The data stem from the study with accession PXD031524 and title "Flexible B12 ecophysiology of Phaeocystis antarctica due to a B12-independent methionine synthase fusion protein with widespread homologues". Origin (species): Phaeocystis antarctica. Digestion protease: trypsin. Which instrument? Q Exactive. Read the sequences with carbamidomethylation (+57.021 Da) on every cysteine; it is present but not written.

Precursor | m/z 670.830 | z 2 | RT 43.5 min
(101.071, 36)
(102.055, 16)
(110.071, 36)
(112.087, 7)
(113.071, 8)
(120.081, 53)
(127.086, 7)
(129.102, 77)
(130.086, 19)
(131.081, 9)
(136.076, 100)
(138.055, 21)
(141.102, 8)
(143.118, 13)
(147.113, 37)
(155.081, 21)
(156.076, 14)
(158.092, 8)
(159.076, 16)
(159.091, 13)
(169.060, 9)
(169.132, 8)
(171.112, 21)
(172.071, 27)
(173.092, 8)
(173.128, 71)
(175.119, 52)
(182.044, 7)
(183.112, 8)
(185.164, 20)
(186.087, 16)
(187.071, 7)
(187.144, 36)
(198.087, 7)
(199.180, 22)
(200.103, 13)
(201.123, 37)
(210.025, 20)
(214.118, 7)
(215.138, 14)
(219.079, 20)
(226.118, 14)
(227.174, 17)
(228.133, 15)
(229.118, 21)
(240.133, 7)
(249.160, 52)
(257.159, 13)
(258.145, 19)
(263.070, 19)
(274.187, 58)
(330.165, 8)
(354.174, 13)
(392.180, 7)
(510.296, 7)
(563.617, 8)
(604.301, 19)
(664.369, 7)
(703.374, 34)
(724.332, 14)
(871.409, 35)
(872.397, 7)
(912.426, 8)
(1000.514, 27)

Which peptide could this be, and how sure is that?
YLDM(+15.99)VVNTDVR (confidence 0.99)

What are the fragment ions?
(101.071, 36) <none>
(102.055, 16) <none>
(110.071, 36) <none>
(112.087, 7) <Imm-R-17>
(113.071, 8) <none>
(120.081, 53) <none>
(127.086, 7) <none>
(129.102, 77) <none>
(130.086, 19) <none>
(131.081, 9) <none>
(136.076, 100) <Imm-Y>
(138.055, 21) <none>
(141.102, 8) <none>
(143.118, 13) <none>
(147.113, 37) <none>
(155.081, 21) <none>
(156.076, 14) <none>
(158.092, 8) <y(1)-17>
(159.076, 16) <none>
(159.091, 13) <none>
(169.060, 9) <none>
(169.132, 8) <none>
(171.112, 21) <none>
(172.071, 27) <none>
(173.092, 8) <none>
(173.128, 71) <none>
(175.119, 52) <y(1)>
(182.044, 7) <none>
(183.112, 8) <none>
(185.164, 20) <none>
(186.087, 16) <none>
(187.071, 7) <none>
(187.144, 36) <none>
(198.087, 7) <none>
(199.180, 22) <none>
(200.103, 13) <none>
(201.123, 37) <none>
(210.025, 20) <none>
(214.118, 7) <none>
(215.138, 14) <none>
(219.079, 20) <none>
(226.118, 14) <none>
(227.174, 17) <none>
(228.133, 15) <none>
(229.118, 21) <none>
(240.133, 7) <none>
(249.160, 52) <a(2)>
(257.159, 13) <y(2)-17>
(258.145, 19) <none>
(263.070, 19) <none>
(274.187, 58) <y(2)>
(330.165, 8) <none>
(354.174, 13) <none>
(392.180, 7) <b(3)>
(510.296, 7) <none>
(563.617, 8) <none>
(604.301, 19) <y(5)>
(664.369, 7) <none>
(703.374, 34) <y(6)>
(724.332, 14) <none>
(871.409, 35) <none>
(872.397, 7) <none>
(912.426, 8) <none>
(1000.514, 27) <none>

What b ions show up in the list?
b3.